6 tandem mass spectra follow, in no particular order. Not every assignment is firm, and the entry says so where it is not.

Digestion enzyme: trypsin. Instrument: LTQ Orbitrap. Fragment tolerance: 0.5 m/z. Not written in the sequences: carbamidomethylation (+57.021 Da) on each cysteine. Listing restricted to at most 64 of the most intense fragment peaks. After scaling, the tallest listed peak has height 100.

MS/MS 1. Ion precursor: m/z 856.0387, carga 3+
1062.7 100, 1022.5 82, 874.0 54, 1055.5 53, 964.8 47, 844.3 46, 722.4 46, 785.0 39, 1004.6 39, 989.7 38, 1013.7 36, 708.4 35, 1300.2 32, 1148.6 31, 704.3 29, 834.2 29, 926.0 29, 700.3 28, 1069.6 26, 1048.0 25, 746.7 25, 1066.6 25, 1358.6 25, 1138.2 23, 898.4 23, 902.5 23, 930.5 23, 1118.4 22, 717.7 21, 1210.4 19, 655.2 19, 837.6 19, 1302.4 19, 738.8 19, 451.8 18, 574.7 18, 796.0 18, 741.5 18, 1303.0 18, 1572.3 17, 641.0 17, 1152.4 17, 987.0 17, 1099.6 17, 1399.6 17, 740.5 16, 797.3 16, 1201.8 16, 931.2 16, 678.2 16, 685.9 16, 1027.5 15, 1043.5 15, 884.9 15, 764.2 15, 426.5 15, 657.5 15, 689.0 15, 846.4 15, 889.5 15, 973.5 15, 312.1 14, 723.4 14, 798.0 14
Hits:
* LDTLPSIS(ph)M(ox)GGDLTS(ph)PTGDGNTLK, 25%
* LDT(ph)LPSISM(ox)GGDLTS(ph)PTGDGNTLK, 15%
* LDT(ph)LPSISM(ox)GGDLT(ph)SPTGDGNTLK, 10%
* LDTLPS(ph)IS(ph)M(ox)GGDLTSPTGDGNTLK, 10%
Labelled peaks for the leading candidate:
1062.7 100 = y20++, 1022.5 82 = unknown, 874.0 54 = unknown, 1055.5 53 = unknown, 964.8 47 = y19-H3PO4++, 844.3 46 = unknown, 722.4 46 = b7-H2O+, 785.0 39 = unknown, 1004.6 39 = unknown, 989.7 38 = unknown, 1013.7 36 = y19++ or y20-H3PO4++, 708.4 35 = unknown, 1300.2 32 = unknown, 1148.6 31 = unknown, 704.3 29 = y7+, 834.2 29 = unknown, 926.0 29 = unknown, 700.3 28 = b14-H3PO4++ or y13++, 1069.6 26 = y10+, 1048.0 25 = unknown, 746.7 25 = unknown, 1066.6 25 = unknown, 1358.6 25 = unknown, 1138.2 23 = unknown, 898.4 23 = unknown, 902.5 23 = y9+, 930.5 23 = unknown, 1118.4 22 = unknown, 717.7 21 = unknown, 1210.4 19 = b23++, 655.2 19 = unknown, 837.6 19 = unknown, 1302.4 19 = unknown, 738.8 19 = unknown, 451.8 18 = y9++, 574.7 18 = unknown, 796.0 18 = unknown, 741.5 18 = unknown, 1303.0 18 = unknown, 1572.3 17 = unknown, 641.0 17 = unknown, 1152.4 17 = y11-H2O+, 987.0 17 = unknown, 1099.6 17 = unknown, 1399.6 17 = b14-H3PO4+, 740.5 16 = b7+, 797.3 16 = unknown, 1201.8 16 = b23-H2O++, 931.2 16 = unknown, 678.2 16 = unknown, 685.9 16 = unknown, 1027.5 15 = unknown, 1043.5 15 = unknown, 884.9 15 = unknown, 764.2 15 = unknown, 426.5 15 = unknown, 657.5 15 = unknown, 689.0 15 = unknown, 846.4 15 = unknown, 889.5 15 = b8-H2O+, 973.5 15 = unknown, 312.1 14 = b3-H2O+, 723.4 14 = b7-H2O+ isotope, 798.0 14 = unknown

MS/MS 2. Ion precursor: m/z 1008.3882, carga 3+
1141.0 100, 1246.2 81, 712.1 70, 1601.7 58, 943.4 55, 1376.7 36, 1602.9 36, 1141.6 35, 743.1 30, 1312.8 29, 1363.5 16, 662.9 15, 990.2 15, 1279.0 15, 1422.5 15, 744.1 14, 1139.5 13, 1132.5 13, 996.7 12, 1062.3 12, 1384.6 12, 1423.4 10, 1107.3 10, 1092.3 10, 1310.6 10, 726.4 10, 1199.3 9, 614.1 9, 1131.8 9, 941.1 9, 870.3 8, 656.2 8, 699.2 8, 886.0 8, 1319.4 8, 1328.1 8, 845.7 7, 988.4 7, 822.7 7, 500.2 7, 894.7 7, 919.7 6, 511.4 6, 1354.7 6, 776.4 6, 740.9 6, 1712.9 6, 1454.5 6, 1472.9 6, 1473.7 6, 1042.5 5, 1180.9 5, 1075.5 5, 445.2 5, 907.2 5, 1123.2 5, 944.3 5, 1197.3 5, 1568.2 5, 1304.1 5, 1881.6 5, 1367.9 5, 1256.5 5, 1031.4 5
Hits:
* NLASM(ox)PLPDDGDETEPFAS(ph)S(ph)EDEQPR, 90%
Modifications: oxidation on M5, phosphorylation on S19 and phosphorylation on S20; Chemical formula: C118H181N31O56P2S; Error: -1.2 ppm
Labelled peaks:
1141.0 100 = y19++, 1246.2 81 = y21++, 712.1 70 = y11++, 1601.7 58 = b15+, 943.4 55 = unknown, 1376.7 36 = b24++, 1602.9 36 = unknown, 1141.6 35 = unknown, 743.1 30 = b7+, 1312.8 29 = b23++, 1363.5 16 = y23++, 662.9 15 = unknown, 990.2 15 = unknown, 1279.0 15 = unknown, 1422.5 15 = y11+, 744.1 14 = b7+ isotope, 1139.5 13 = unknown, 1132.5 13 = unknown, 996.7 12 = unknown, 1062.3 12 = unknown, 1384.6 12 = unknown, 1423.4 10 = y11+ isotope, 1107.3 10 = y8+, 1092.3 10 = y18++, 1310.6 10 = y22-H2O++, 726.4 10 = b7-NH3+, 1199.3 9 = b22-H3PO4++, 614.1 9 = y10-H3PO4++, 1131.8 9 = y19-H2O++, 941.1 9 = unknown, 870.3 8 = unknown, 656.2 8 = unknown, 699.2 8 = unknown, 886.0 8 = unknown, 1319.4 8 = y22++, 1328.1 8 = unknown, 845.7 7 = unknown, 988.4 7 = unknown, 822.7 7 = unknown, 500.2 7 = unknown, 894.7 7 = unknown, 919.7 6 = unknown, 511.4 6 = y4-H2O+, 1354.7 6 = unknown, 776.4 6 = y12++, 740.9 6 = unknown, 1712.9 6 = unknown, 1454.5 6 = b14-H2O+, 1472.9 6 = unknown, 1473.7 6 = unknown, 1042.5 5 = unknown, 1180.9 5 = unknown, 1075.5 5 = unknown, 445.2 5 = unknown, 907.2 5 = unknown, 1123.2 5 = unknown, 944.3 5 = unknown, 1197.3 5 = unknown, 1568.2 5 = unknown, 1304.1 5 = unknown, 1881.6 5 = unknown, 1367.9 5 = unknown, 1256.5 5 = unknown, 1031.4 5 = unknown

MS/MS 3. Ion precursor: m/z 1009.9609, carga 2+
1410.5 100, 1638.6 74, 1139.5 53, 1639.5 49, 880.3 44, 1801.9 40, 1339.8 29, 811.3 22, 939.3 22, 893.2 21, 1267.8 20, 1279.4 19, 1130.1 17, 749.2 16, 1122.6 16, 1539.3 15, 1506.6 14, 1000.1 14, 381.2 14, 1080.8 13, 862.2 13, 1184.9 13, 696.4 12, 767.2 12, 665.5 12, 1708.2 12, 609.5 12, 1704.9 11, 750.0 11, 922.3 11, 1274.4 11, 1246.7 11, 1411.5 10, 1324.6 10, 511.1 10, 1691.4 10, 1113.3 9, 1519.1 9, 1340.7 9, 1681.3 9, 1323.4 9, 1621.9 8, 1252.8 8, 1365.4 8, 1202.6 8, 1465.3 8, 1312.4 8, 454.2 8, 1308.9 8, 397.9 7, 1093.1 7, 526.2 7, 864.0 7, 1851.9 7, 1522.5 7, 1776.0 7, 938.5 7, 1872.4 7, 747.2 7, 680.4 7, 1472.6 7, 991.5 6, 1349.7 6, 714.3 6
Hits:
* (ac)-S(ph)QASLSALEAQMAEVYAK, 45%
* (ac)-SQAS(ph)LSALEAQMAEVYAK, 40%
* (ac)-SQASLS(ph)ALEAQMAEVYAK, 10%
Labelled peaks for the leading candidate:
1410.5 100 = y13+ or b13+, 1638.6 74 = b15+, 1139.5 53 = y10+, 1639.5 49 = b15+ isotope, 880.3 44 = b8+, 1801.9 40 = b16+, 1339.8 29 = unknown, 811.3 22 = y7+, 939.3 22 = y8+, 893.2 21 = unknown, 1267.8 20 = unknown, 1279.4 19 = unknown, 1130.1 17 = unknown, 749.2 16 = b7-H2O+, 1122.6 16 = unknown, 1539.3 15 = unknown, 1506.6 14 = y14-NH3+, 1000.1 14 = unknown, 381.2 14 = y3+, 1080.8 13 = unknown, 862.2 13 = b8-H2O+, 1184.9 13 = unknown, 696.4 12 = b6+, 767.2 12 = b7+, 665.5 12 = unknown, 1708.2 12 = unknown, 609.5 12 = unknown, 1704.9 11 = unknown, 750.0 11 = unknown, 922.3 11 = y8-NH3+, 1274.4 11 = unknown, 1246.7 11 = unknown, 1411.5 10 = unknown, 1324.6 10 = unknown, 511.1 10 = b5-H3PO4+, 1691.4 10 = unknown, 1113.3 9 = unknown, 1519.1 9 = unknown, 1340.7 9 = unknown, 1681.3 9 = unknown, 1323.4 9 = y12+, 1621.9 8 = unknown, 1252.8 8 = unknown, 1365.4 8 = unknown, 1202.6 8 = unknown, 1465.3 8 = unknown, 1312.4 8 = b13-H3PO4+, 454.2 8 = unknown, 1308.9 8 = unknown, 397.9 7 = b4-H3PO4+, 1093.1 7 = unknown, 526.2 7 = unknown, 864.0 7 = unknown, 1851.9 7 = unknown, 1522.5 7 = b14-NH3+, 1776.0 7 = unknown, 938.5 7 = unknown, 1872.4 7 = unknown, 747.2 7 = unknown, 680.4 7 = y6+, 1472.6 7 = unknown, 991.5 6 = b9-H2O+, 1349.7 6 = unknown, 714.3 6 = unknown

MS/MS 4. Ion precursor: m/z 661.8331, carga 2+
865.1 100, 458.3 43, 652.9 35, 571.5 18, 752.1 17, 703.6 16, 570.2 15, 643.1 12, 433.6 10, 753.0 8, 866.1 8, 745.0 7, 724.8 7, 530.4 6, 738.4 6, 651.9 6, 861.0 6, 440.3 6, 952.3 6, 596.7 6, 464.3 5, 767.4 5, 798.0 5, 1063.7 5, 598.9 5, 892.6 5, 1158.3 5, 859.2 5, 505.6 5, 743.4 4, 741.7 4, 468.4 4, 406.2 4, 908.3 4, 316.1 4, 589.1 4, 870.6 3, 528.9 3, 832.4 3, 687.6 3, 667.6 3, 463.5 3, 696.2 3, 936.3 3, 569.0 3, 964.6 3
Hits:
* (ac)-TNLS(ph)DVLPTLK, 95%
Modifications: acetylation on the N-terminus and phosphorylation on S4; Chemical formula: C55H96N13O22P; Error: -1.1 ppm
Labelled peaks:
865.1 100 = b7+, 458.3 43 = y4+, 652.9 35 = p-H2O++, 571.5 18 = y5+, 752.1 17 = b6+, 703.6 16 = unknown, 570.2 15 = unknown, 643.1 12 = unknown, 433.6 10 = unknown, 753.0 8 = b6+ isotope, 866.1 8 = b7+ isotope, 745.0 7 = unknown, 724.8 7 = unknown, 530.4 6 = unknown, 738.4 6 = unknown, 651.9 6 = unknown, 861.0 6 = unknown, 440.3 6 = unknown, 952.3 6 = y8+, 596.7 6 = unknown, 464.3 5 = unknown, 767.4 5 = unknown, 798.0 5 = unknown, 1063.7 5 = unknown, 598.9 5 = unknown, 892.6 5 = unknown, 1158.3 5 = b10-H2O+, 859.2 5 = unknown, 505.6 5 = unknown, 743.4 4 = unknown, 741.7 4 = unknown, 468.4 4 = unknown, 406.2 4 = unknown, 908.3 4 = unknown, 316.1 4 = unknown, 589.1 4 = unknown, 870.6 3 = unknown, 528.9 3 = unknown, 832.4 3 = unknown, 687.6 3 = unknown, 667.6 3 = unknown, 463.5 3 = unknown, 696.2 3 = unknown, 936.3 3 = unknown, 569.0 3 = unknown, 964.6 3 = unknown

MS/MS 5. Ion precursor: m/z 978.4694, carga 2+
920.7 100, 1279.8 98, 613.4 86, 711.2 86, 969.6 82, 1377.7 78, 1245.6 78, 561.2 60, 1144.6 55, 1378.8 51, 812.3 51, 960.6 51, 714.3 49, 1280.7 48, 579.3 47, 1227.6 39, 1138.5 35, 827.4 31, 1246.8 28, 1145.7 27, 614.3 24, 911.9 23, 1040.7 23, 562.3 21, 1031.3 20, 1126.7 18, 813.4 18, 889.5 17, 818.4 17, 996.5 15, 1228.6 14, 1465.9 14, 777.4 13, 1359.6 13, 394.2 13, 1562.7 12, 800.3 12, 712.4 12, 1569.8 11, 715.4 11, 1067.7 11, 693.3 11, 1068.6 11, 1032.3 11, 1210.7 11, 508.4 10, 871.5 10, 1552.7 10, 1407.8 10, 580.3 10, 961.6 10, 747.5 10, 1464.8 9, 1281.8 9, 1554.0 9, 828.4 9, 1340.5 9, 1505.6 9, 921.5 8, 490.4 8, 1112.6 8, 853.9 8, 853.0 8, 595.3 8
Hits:
* GPPAAGGAPAAAAALTPTGS(ph)GGR, 65%
* GPPAAGGAPAAAAALTPT(ph)GSGGR, 35%
Labelled peaks for the leading candidate:
920.7 100 = unknown, 1279.8 98 = y15-H3PO4+, 613.4 86 = y7-H3PO4+, 711.2 86 = y7+, 969.6 82 = unknown, 1377.7 78 = y15+, 1245.6 78 = b16+, 561.2 60 = b8-H2O+, 1144.6 55 = b15+, 1378.8 51 = y15+ isotope, 812.3 51 = y8+, 960.6 51 = b13+, 714.3 49 = y8-H3PO4+, 1280.7 48 = unknown, 579.3 47 = b8+, 1227.6 39 = b16-H2O+, 1138.5 35 = y12+, 827.4 31 = y9-H3PO4+, 1246.8 28 = b16+ isotope, 1145.7 27 = b15+ isotope, 614.3 24 = unknown, 911.9 23 = unknown, 1040.7 23 = y12-H3PO4+, 562.3 21 = b8-H2O+ isotope, 1031.3 20 = unknown, 1126.7 18 = b15-H2O+, 813.4 18 = y8+ isotope, 889.5 17 = b12+, 818.4 17 = b11+, 996.5 15 = y10+, 1228.6 14 = b16-H2O+ isotope, 1465.9 14 = unknown, 777.4 13 = unknown, 1359.6 13 = y15-H2O+, 394.2 13 = b5+, 1562.7 12 = y18+, 800.3 12 = b11-H2O+, 712.4 12 = y7+ isotope, 1569.8 11 = b20-H3PO4+, 715.4 11 = y8-H3PO4+ isotope, 1067.7 11 = y11+, 693.3 11 = y7-H2O+, 1068.6 11 = unknown, 1032.3 11 = unknown, 1210.7 11 = unknown, 508.4 10 = b7+, 871.5 10 = b12-H2O+, 1552.7 10 = unknown, 1407.8 10 = y17-H3PO4+, 580.3 10 = b8+ isotope, 961.6 10 = b13+ isotope, 747.5 10 = b10+, 1464.8 9 = y18-H3PO4+, 1281.8 9 = unknown, 1554.0 9 = unknown, 828.4 9 = y9-H3PO4+ isotope, 1340.5 9 = unknown, 1505.6 9 = y17+, 921.5 8 = unknown, 490.4 8 = unknown, 1112.6 8 = unknown, 853.9 8 = unknown, 853.0 8 = unknown, 595.3 8 = unknown

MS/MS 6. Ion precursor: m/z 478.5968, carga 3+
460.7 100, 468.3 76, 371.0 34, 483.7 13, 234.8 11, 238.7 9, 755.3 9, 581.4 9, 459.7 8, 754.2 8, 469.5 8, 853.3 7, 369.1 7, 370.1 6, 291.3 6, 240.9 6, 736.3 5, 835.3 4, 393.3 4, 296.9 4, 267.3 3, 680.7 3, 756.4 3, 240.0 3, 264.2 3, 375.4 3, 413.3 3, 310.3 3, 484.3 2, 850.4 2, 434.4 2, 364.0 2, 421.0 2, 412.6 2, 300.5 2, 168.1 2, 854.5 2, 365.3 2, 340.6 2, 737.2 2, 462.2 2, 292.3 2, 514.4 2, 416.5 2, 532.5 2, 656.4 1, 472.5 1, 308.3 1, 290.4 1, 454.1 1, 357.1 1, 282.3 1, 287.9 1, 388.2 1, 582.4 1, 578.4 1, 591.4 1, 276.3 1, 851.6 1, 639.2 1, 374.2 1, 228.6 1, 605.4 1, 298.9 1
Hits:
* S(ph)VSVSTIVIPPVR, 40%
* SVS(ph)VSTIVIPPVR, 30%
* SVSVS(ph)TIVIPPVR, 20%
Labelled peaks for the leading candidate:
460.7 100 = unknown, 468.3 76 = y4+, 371.0 34 = y3+, 483.7 13 = b9++ or b10-H3PO4++, 234.8 11 = y4++, 238.7 9 = unknown, 755.3 9 = b8-H3PO4+, 581.4 9 = y5+ or b12-H3PO4++, 459.7 8 = unknown, 754.2 8 = b7+, 469.5 8 = y4+ isotope, 853.3 7 = b8+, 369.1 7 = unknown, 370.1 6 = unknown, 291.3 6 = y5++, 240.9 6 = unknown, 736.3 5 = b7-H2O+, 835.3 4 = unknown, 393.3 4 = unknown, 296.9 4 = unknown, 267.3 3 = b2+, 680.7 3 = y6+, 756.4 3 = b8-H3PO4+ isotope, 240.0 3 = unknown, 264.2 3 = unknown, 375.4 3 = unknown, 413.3 3 = unknown, 310.3 3 = unknown, 484.3 2 = unknown, 850.4 2 = unknown, 434.4 2 = unknown, 364.0 2 = unknown, 421.0 2 = unknown, 412.6 2 = unknown, 300.5 2 = unknown, 168.1 2 = unknown, 854.5 2 = b8+ isotope, 365.3 2 = unknown, 340.6 2 = unknown, 737.2 2 = b7-H2O+ isotope, 462.2 2 = unknown, 292.3 2 = unknown, 514.4 2 = unknown, 416.5 2 = unknown, 532.5 2 = unknown, 656.4 1 = b7-H3PO4+, 472.5 1 = unknown, 308.3 1 = unknown, 290.4 1 = unknown, 454.1 1 = unknown, 357.1 1 = unknown, 282.3 1 = unknown, 287.9 1 = unknown, 388.2 1 = unknown, 582.4 1 = unknown, 578.4 1 = unknown, 591.4 1 = unknown, 276.3 1 = unknown, 851.6 1 = unknown, 639.2 1 = unknown, 374.2 1 = unknown, 228.6 1 = unknown, 605.4 1 = unknown, 298.9 1 = unknown